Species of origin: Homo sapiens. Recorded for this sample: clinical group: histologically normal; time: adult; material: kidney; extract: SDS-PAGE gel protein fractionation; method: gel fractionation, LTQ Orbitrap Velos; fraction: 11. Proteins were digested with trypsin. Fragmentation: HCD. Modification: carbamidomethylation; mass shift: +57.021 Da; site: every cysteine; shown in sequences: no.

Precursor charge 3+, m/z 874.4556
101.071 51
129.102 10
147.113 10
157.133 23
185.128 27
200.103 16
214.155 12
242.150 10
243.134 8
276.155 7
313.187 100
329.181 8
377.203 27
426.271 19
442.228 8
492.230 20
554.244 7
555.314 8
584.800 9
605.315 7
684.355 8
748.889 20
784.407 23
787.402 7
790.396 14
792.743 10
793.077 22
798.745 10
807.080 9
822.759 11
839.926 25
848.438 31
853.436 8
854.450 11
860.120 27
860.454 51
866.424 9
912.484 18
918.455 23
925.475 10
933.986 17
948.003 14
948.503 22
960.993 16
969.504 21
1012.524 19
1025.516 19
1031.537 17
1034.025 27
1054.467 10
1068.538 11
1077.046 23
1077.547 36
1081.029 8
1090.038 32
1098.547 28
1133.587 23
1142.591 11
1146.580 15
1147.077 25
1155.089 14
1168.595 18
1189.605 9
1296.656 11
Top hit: LAQLEEAK(+43.01)QASIQHIQNAIDTEK (prob. 0.99)
Matched intensity: 68%; Bonds covered: 19 of 22; Measured neutral mass: 2620.345 Da
Fragment annotation:
b3 313.187
immonium Q 101.071
y19-NH3^2 1090.038
y15^2 848.438
y19^2 1098.547
b2 185.128
y3 377.203
y18^2 1034.025
y20-NH3^2 13C 1147.077
y15-NH3^2 839.926
y14^2 784.407
y8 918.455
a2 157.133
y17^2 969.504
y4 492.230
y13^2 748.889
b4 426.271
y18-NH3^2 1025.516
y10 1168.595
y9 1031.537
y16^2 933.986
int(AQ) 200.103
y17-NH3^2 960.993
y20-NH3^2 1146.580
y20^2 1155.089
y7 790.396
int(QL-CO) 214.155
y11 1296.656
y16-NH3^2 925.475
int(QL) 242.150
y1-H2O 129.102
y1 147.113
y10^2 584.800
b6 684.355
b5 555.314
int(SIQ) 329.181
int(AQLE) 442.228
int(LE) 243.134
y5 605.315
b14-NH3^2 787.402
y2 276.155